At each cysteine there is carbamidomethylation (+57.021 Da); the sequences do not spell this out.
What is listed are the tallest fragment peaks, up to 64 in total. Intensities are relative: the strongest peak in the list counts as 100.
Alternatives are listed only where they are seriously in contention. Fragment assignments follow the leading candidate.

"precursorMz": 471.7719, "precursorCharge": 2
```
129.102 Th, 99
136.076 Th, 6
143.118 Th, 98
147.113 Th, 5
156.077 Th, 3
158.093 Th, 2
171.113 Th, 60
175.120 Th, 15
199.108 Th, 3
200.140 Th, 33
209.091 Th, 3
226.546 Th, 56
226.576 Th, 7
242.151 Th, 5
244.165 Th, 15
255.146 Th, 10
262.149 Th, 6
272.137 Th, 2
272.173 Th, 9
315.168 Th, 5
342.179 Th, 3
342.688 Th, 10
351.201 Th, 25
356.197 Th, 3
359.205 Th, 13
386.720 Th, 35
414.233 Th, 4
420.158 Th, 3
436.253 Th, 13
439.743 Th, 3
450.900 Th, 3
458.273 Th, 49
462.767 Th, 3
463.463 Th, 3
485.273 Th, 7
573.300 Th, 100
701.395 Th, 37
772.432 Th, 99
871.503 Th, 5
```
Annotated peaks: y1 at 175.12, y2 at 272.17, y3 at 359.21, y4 at 458.27, y5 at 573.30, y6 at 701.40, y6++ at 351.20, y7 at 772.43, y7++ at 386.72, y8 at 871.50, y8++ at 436.25, b2 at 171.11, b3 at 242.15, b5 at 485.27, y1-NH3 at 158.09, y2-NH3 at 255.15, y3-NH3 at 342.18, y6-NH3++ at 342.69, a2 at 143.12, prec-H2O++ at 462.77, AK internal at 200.14, AKD internal at 315.17, VAKD internal at 414.23
Match: AVAKDVSPR (0.99)
Molecular formula: C40H71N13O13; Theoretical neutral mass: 941.5294 Da; Precursor mass error: -0.2 ppm; Bond coverage: 8 of 8; Protein match: Zn-dependent protease-like protein (Ferpe_1908, H9UEL4); Position in protein: 173-181; Taxon: Fervidobacterium pennivorans

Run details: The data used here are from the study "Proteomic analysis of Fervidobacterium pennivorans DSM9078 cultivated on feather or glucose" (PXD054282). Sample species: Fervidobacterium pennivorans DSM 9078. Experimental condition: strain: DSM 9078; genome: CP003260. Digestion protease: trypsin. Mass spectrometer: Orbitrap Exploris 480.